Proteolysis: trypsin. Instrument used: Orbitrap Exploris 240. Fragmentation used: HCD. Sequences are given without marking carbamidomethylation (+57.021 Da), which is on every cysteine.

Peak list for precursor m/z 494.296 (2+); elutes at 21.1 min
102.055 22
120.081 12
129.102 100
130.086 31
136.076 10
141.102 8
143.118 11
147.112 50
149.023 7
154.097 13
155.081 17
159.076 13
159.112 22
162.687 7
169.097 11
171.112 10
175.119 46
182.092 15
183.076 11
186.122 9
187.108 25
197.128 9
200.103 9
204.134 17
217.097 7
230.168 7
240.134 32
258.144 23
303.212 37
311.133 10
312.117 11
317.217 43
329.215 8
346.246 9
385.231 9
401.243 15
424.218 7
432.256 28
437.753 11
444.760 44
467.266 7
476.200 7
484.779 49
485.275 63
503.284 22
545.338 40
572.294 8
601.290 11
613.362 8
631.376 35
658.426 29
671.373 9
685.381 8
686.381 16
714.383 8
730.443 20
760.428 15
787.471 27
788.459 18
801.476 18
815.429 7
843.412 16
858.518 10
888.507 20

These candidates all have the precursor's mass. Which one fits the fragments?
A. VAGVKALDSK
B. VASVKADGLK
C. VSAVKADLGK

C, i.e. VSAVKADLGK. How many b and y ions match? 4 for A, 10 for B and 13 for C.

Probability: 0.99
Labelled peaks: 129.10: y1-H2O; 130.09: y1-NH3; 143.12: int(AV-CO); 147.11: y1; 159.08: int(SA); 159.11: a2; 169.10: b2-H2O; 171.11: int(AV); 186.12: y2-H2O; 187.11: b2; 204.13: y2; 240.13: b3-H2O; 258.14: b3; 317.22: y3; 401.24: y8²⁺; 444.76: y9²⁺; 485.28: y5-H2O; 503.28: y5; 613.36: y6-H2O; 631.38: y6; 671.37: b7; 730.44: y7; 801.48: y8; 888.51: y9